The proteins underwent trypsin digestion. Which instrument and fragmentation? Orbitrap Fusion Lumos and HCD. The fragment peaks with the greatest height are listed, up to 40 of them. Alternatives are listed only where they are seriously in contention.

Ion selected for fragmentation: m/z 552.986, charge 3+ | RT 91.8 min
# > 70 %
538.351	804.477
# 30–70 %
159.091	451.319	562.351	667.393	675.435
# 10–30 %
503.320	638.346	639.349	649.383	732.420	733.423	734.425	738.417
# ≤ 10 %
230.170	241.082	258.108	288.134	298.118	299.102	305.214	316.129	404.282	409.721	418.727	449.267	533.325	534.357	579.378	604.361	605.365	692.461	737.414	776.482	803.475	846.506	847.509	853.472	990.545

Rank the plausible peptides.
#1 [TMTpro]-SGLLEWESK[TMTpro] | 99%

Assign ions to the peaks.
imm. W (159.091) | internal EW-CO (288.134) | internal EW-H2O (298.118) | intact tag (305.214) | internal EW (316.129) | y4-NH3(2+) (418.727) | b2 (449.267) | y1 (451.319) | a3 (534.357) | y2 (538.351) | b3 (562.351) | y3-H2O (649.383) | y3 (667.393) | b4 (675.435) | a5 (776.482) | b5 (804.477) | y4 (853.472)